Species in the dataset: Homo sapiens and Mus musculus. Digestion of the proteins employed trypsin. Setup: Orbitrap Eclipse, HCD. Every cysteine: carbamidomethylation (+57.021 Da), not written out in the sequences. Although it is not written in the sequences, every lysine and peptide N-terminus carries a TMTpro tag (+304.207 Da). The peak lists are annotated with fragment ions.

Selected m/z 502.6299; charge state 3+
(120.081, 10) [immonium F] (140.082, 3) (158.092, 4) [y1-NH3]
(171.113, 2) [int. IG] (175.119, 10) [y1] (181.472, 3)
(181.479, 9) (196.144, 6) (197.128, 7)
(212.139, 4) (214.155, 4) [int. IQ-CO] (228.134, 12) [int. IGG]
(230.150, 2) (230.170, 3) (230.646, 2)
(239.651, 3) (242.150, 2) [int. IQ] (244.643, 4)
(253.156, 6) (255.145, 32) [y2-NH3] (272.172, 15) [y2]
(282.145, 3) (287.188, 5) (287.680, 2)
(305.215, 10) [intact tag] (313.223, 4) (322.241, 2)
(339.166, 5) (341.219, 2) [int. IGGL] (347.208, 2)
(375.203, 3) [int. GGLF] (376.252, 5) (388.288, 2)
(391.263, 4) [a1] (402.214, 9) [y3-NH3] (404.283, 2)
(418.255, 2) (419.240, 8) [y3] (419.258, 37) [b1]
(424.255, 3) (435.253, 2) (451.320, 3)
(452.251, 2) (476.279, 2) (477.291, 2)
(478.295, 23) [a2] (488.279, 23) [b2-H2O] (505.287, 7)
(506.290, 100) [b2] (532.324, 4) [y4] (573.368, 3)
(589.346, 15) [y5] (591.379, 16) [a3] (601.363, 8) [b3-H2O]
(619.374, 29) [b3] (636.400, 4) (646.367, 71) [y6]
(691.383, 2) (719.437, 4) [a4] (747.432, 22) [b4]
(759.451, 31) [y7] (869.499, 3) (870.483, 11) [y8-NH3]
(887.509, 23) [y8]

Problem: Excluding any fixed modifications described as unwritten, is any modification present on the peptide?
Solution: None to report.

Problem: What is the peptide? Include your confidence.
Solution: NSIQIGGLFPR - 99%

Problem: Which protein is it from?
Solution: Glutamate receptor 2 (GRIA2, P42262, Homo sapiens), residues 25 to 35; number of other genes with the same peptide: 2.

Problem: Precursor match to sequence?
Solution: Since the calculated m/z is 502.6302, the error works out to -0.5 ppm.

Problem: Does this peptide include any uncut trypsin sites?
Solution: It has none.